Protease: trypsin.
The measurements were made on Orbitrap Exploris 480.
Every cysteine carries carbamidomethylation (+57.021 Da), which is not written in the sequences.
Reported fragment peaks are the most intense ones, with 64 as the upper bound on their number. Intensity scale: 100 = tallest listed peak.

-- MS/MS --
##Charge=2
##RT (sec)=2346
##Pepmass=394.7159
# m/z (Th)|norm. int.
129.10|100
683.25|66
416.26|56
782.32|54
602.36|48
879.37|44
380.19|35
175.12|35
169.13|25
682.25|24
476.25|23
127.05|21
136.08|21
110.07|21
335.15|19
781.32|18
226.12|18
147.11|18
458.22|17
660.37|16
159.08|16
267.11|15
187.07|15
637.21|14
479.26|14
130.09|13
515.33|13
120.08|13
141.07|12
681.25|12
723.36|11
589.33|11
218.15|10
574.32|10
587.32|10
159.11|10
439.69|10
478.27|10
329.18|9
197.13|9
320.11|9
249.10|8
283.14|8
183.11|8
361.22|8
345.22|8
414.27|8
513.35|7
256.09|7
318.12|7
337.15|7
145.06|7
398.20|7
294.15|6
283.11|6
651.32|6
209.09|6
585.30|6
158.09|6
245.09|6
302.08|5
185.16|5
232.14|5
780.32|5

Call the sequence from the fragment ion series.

For precursor m/z 394.7159 and charge 2+: neutral mass 787.417 Da.

From the C-terminus, the y series, with water plus one proton (19.018) as its origin:
y1 175.12: +156.10 = R
y2 232.14: +57.02 = G
y3 345.22: +113.08 = L/I
y4 416.26: +71.04 = A
y5 515.33: +99.07 = V
y6 602.36: +87.03 = S
Remaining mass between the last y ion and MH+: 186.06 = a mass that would fit W, or A + D, or E + G

These steps get as far as [186.06]SVALGR, leaving the gaps open. Read L as L or I.

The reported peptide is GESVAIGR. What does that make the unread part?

The gap of 186.06 is GE, calculated 186.064.
Whole peptide: calculated 787.419 Da, measured 787.417.

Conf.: confident, 99%
Fragment annotation:
158.09,y1-17
159.08,a2
175.12,y1
187.07,b2
232.14,y2
256.09,b3-18
345.22,y3
416.26,y4
515.33,y5
602.36,y6